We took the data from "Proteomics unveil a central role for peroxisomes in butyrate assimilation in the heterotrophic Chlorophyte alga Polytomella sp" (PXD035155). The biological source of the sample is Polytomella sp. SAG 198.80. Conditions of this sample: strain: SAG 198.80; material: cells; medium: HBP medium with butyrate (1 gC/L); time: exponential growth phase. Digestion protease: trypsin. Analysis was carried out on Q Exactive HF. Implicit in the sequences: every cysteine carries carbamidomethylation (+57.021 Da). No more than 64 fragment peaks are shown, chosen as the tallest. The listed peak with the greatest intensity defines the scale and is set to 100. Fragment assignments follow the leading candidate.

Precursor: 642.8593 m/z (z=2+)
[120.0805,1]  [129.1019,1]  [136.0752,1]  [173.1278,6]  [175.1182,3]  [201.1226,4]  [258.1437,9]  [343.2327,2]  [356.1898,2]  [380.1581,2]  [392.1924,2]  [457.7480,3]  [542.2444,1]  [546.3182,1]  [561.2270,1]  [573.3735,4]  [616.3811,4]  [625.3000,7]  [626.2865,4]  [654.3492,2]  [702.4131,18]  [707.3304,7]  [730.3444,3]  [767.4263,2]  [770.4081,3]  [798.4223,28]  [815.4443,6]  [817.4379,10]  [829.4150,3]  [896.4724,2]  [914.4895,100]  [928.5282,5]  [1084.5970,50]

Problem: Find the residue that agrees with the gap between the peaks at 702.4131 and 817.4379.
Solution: Difference 115.0248, in line with aspartate (D) (residue mass 115.0269).

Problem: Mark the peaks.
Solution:
| m/z | ion |
|---|---|
| 175.12 | y1 +R |
| 573.37 | y5 |
| 702.41 | y6 +E |
| 817.44 | y7 +D |
| 914.49 | y8 +P |
| 457.75 | y8²⁺ |
| 1084.60 | y10 +GL |
| 201.12 | b2 +TV |
| 258.14 | b3 +G |
| 896.47 | y8-H2O |
| 173.13 | a2 |
| 542.24 | internal-PDESL |

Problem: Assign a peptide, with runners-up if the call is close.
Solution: TVGLPDESLVVR - confident, 99%

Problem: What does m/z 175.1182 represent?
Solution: At m/z 175.1182: y1, corresponding to the last residue (R), charge 1+.

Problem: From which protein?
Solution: assimilatory sulfite reductase (ferredoxin) (PPAR00522_LOCUS3157, A0A7S0UMK6, Polytomella parva), residues 518 to 529.

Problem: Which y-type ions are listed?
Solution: y1, y5, y6, y7, y8 and y10.

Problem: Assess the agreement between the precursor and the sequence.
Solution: Calculated m/z 642.8615 implies an error of -3.5 ppm.